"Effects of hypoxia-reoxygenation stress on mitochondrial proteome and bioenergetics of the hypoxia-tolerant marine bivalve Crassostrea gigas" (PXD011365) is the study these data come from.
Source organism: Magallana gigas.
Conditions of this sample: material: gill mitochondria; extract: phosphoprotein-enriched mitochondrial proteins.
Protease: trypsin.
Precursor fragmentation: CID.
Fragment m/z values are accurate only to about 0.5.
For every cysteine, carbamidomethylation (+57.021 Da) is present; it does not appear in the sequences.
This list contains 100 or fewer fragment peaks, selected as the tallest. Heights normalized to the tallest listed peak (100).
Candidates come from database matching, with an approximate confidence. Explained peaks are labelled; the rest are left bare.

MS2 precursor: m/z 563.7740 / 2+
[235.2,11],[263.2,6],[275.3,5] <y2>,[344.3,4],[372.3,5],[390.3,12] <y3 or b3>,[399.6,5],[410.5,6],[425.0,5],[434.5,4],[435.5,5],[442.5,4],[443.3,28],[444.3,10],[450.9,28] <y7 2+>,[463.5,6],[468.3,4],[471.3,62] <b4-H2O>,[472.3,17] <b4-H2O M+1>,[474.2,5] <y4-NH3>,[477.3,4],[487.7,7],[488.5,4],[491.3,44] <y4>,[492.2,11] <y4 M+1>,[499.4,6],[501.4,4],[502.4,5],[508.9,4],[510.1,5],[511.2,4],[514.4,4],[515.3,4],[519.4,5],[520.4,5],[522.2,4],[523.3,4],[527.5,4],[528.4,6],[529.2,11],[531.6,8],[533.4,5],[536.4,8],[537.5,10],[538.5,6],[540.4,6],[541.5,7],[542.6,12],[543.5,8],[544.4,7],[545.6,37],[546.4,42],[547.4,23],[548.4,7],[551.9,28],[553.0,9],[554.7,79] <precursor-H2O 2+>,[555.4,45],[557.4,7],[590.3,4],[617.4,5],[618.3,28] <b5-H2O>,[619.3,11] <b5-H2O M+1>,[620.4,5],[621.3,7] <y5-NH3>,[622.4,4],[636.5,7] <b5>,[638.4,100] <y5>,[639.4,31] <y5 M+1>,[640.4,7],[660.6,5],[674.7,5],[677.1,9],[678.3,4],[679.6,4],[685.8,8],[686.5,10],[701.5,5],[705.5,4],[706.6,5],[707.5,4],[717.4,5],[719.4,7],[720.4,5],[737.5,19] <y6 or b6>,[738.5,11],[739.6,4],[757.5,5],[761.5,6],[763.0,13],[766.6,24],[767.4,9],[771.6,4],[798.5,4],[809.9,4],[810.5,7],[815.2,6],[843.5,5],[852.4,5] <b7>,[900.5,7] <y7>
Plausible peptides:
* EPYVFTDQK: very high
Calculated mass: 1125.5342 Da | Precursor error: -0.7 ppm | Share of listed intensity explained: 41% | Bond coverage: 4 of 8 | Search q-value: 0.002 | Source protein: Excitatory amino acid transporter 2 (CGI_10012016, K1PHK7) | Protein positions: 266-274 | Observed mass: 1125.533 Da